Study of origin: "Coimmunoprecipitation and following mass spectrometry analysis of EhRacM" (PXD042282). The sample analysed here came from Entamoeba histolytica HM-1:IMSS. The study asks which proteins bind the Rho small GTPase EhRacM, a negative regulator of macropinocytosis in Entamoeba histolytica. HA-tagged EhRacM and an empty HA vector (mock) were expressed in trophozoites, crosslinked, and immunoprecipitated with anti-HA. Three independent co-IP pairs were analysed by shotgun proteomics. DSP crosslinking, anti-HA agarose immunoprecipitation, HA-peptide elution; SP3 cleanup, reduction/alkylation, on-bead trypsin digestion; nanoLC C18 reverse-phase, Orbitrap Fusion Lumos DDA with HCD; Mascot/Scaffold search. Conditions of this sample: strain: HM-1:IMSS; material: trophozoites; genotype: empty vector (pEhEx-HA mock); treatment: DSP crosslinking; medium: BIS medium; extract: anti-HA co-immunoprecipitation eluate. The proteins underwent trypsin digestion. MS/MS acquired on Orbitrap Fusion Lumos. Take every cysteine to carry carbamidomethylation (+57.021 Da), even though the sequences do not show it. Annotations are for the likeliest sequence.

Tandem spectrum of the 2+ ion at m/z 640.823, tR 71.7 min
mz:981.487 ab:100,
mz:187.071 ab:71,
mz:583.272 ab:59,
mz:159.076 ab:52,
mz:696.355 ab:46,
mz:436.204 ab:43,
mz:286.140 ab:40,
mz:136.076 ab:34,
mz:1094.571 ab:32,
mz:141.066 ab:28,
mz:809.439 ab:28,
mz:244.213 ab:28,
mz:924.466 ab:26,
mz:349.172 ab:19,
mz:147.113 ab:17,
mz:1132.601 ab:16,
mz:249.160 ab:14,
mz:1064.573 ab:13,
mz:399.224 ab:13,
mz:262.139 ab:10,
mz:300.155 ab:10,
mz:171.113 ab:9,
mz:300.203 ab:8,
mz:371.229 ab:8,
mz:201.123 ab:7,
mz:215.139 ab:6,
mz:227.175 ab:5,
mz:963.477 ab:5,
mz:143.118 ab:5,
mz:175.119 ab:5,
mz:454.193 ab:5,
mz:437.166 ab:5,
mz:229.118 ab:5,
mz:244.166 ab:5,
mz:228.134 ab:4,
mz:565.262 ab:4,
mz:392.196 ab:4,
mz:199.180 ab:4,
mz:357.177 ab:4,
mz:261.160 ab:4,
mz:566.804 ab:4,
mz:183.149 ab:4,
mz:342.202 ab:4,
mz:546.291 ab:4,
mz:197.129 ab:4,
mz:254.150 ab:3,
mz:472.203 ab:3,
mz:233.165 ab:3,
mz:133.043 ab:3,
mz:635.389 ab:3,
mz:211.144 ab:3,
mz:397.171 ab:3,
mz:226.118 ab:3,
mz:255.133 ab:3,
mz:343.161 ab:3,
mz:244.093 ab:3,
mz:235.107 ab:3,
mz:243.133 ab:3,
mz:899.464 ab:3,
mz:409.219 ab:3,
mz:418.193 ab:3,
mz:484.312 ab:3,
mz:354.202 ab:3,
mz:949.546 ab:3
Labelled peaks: 143.118 [LG-CO internal], 147.113 [y(1)], 159.076 [a(2)], 171.113 [LG internal], 187.071 [b(2)], 199.180 [LL-CO internal], 201.123 [DL-CO internal], 215.139 [EL-CO internal], 227.175 [LL internal], 229.118 [DL internal], 233.165 [LF-CO internal], 235.107 [FS internal], 243.133 [EL internal], 261.160 [LF internal], 262.139 [y(2)], 286.140 [LGD internal], 300.155 [b(3)], 342.202 [DLL internal], 349.172 [y(3)], 357.177 [b(4)], 399.224 [LGDL internal], 418.193 [y(4)-H2O], 436.204 [y(4)], 437.166 [FSSD internal], 454.193 [b(5)-H2O], 472.203 [b(5)], 565.262 [y(5)-H2O], 583.272 [y(5)], 696.355 [y(6)], 809.439 [y(7)], 924.466 [y(8)], 963.477 [y(9)-H2O], 981.487 [y(9)], 1094.571 [y(10)]
Candidates: {"GELGDLLFSSDK": "secure"}
Mods: none
Formula: C56H89N13O21
Monoisotopic mass: 1279.6296 Da
Bond coverage: 10 of 11
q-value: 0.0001
Organism: Entamoeba histolytica
Neutral mass: 1279.631 Da